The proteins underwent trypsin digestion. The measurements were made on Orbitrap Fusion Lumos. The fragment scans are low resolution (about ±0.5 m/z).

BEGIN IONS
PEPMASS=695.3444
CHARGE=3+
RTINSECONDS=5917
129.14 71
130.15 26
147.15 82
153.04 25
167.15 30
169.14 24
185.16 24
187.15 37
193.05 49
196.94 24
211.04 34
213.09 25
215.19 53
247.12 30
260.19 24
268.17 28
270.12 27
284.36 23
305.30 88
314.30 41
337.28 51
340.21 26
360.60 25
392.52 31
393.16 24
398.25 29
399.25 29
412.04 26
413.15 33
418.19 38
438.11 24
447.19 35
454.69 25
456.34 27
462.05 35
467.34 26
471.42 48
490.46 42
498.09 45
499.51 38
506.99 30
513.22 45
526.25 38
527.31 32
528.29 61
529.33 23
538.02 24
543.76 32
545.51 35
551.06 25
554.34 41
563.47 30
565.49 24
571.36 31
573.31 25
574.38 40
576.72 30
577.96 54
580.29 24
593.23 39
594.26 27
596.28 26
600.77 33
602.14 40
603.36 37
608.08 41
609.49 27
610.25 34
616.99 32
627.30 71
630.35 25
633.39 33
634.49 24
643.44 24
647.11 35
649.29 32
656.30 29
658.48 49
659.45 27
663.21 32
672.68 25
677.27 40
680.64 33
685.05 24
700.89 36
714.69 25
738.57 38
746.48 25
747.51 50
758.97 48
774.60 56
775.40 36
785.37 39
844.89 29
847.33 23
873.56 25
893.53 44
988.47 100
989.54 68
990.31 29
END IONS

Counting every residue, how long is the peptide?
The peptide has 17 residues.

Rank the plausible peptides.
RIQQTFVDVNNS[Phospho]PNMLK
How sure: firm

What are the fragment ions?
988.47 = b8 | 147.15 = y1 | 129.14 = a1 or y1-H2O | 627.30 = b5 | 989.54 = b8 isotope | 658.48 = b11^2 | 314.30 = b5^2 | 602.14 = y5 | 785.37 = y7-H3PO4 | 499.51 = y8^2 | 526.25 = b4 | 398.25 = b3 | 270.12 = b2 | 873.56 = b7 | 260.19 = y2 | 847.33 = b14^2

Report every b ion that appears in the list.
b2, b3, b4, b5, b7, b8, b11 and b14.

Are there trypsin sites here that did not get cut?
Yes; the enzyme missed 1, after R1.

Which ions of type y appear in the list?
y1, y2, y5 and y8.

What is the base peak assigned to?
Peak m/z 988.47 -> b8: the first 8 residues (RIQQTFVD), charge 1+.